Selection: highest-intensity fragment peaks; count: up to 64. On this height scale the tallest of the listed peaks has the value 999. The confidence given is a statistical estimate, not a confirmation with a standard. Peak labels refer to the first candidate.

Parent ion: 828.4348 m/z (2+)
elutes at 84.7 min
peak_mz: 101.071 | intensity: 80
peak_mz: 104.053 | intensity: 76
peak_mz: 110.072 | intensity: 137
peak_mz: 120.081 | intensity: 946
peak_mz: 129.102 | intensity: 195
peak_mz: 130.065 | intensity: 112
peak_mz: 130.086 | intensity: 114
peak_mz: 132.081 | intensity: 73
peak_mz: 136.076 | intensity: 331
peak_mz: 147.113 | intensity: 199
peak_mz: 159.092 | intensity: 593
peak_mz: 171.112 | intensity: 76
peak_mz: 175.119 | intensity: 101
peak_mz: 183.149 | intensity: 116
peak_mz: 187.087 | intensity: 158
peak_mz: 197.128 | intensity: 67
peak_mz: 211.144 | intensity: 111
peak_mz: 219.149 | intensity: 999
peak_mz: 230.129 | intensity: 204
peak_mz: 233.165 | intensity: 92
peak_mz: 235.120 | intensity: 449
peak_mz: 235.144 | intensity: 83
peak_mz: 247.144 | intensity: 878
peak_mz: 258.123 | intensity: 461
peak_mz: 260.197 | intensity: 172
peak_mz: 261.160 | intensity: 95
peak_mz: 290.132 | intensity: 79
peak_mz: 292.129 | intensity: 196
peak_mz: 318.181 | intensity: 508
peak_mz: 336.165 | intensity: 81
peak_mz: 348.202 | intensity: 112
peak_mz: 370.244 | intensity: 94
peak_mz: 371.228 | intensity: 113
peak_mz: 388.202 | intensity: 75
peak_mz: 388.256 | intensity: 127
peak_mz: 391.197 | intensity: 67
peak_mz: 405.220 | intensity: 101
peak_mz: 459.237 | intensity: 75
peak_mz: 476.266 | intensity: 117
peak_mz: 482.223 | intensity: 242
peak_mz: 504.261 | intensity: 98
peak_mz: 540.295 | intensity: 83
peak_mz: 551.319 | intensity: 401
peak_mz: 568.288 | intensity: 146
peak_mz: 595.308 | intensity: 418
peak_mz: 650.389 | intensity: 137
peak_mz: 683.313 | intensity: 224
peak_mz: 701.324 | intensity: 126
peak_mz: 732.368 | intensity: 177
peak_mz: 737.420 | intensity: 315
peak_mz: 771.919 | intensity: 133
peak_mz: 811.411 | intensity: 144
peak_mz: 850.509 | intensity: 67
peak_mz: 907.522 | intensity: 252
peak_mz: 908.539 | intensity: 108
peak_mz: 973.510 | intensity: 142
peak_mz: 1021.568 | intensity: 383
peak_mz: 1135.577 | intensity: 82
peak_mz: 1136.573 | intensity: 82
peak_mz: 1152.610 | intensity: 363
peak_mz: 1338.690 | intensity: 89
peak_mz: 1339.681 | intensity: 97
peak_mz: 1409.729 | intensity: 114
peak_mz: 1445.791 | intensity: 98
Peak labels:
* 147.11 = y1
* 260.20 = y2
* 388.26 = y3
* 551.32 = y4
* 650.39 = y5
* 737.42 = y6
* 850.51 = y7
* 907.52 = y8
* 1021.57 = y9
* 1152.61 = y10
* 1338.69 = y11
* 1409.73 = y12
* 247.14 = b2
* 318.18 = b3
* 504.26 = b4
* 129.10 = y1-H2O
* 130.09 = y1-NH3
* 370.24 = y3-H2O
* 371.23 = y3-NH3
* 1135.58 = y10-NH3
* 219.15 = a2
* 476.27 = a4
* 171.11 = internal VA
* 230.13 = internal AW-CO
* 258.12 = internal AW
* 292.13 = internal YQ
* 391.20 = internal VYQ
* 101.07 = imm Q
* 104.05 = imm M
* 120.08 = imm F
* 136.08 = imm Y
* 159.09 = imm W
* 1136.57 = y10-NH3+i
Candidate: FVAWMNGLSVYQIK [high, 99%]
Modifications: none; Precursor error: +0.6 ppm; Neutral mass: 1654.855 Da

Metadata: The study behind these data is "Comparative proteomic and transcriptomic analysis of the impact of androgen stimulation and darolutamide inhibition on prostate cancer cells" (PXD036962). The biological material was derived from Homo sapiens. Recorded for this sample: strain: VCaP; material: prostate cancer cell line. Digestion of the proteins employed trypsin. MS/MS on Q Exactive Plus, fragmentation by HCD.